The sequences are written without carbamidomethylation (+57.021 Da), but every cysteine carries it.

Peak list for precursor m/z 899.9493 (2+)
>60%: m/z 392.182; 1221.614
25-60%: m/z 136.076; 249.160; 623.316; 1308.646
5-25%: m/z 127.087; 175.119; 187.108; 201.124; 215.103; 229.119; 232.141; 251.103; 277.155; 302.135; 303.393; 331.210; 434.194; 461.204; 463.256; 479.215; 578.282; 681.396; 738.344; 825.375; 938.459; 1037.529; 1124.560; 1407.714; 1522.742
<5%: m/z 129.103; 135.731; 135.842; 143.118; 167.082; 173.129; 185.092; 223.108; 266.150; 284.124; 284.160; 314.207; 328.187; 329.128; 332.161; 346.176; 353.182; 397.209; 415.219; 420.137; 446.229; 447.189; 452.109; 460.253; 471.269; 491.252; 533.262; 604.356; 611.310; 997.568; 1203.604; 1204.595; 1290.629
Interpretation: YLDVSPSVISDYEVGR - 99%
Precursor mass error: +3.1 ppm
Cleavages seen: 14 of 15
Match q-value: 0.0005
Stretches of unproven order: Y1-L2
Peak annotations: imm(Y) 136.076 | internal SP-H2O 167.082 | internal IS-CO 173.129 | y1 175.119 | internal SP 185.092 | internal VS 187.108 | internal IS 201.124 | internal DV 215.103 | internal LD 229.119 | y2 232.141 | a2 249.160 | internal VSP-H2O 266.150 | b2 277.155 | internal DVS-H2O 284.124 | internal VSP 284.160 | internal DVS 302.135 | internal LDV 328.187 | y3 331.210 | b3 392.182 | internal LDVS 415.219 | y4 460.253 | a4 463.256 | internal ISDY 479.215 | b4 491.252 | b5 578.282 | y11 2+ 611.310 | y5 623.316 | y6 738.344 | y7 825.375 | y8 938.459 | y9 1037.529 | y10 1124.560 | y11-H2O 1203.604 | y11-NH3 1204.595 | y11 1221.614 | y12-H2O 1290.629 | y12 1308.646 | y13 1407.714 | y14 1522.742

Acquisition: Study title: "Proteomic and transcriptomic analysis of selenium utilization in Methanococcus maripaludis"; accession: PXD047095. Sample: Methanococcus maripaludis. The sample: strain: JJ (DSM 2067); genome: CP026606; material: cells; medium: McSe medium. Digested with trypsin. Setup: Q Exactive, HCD.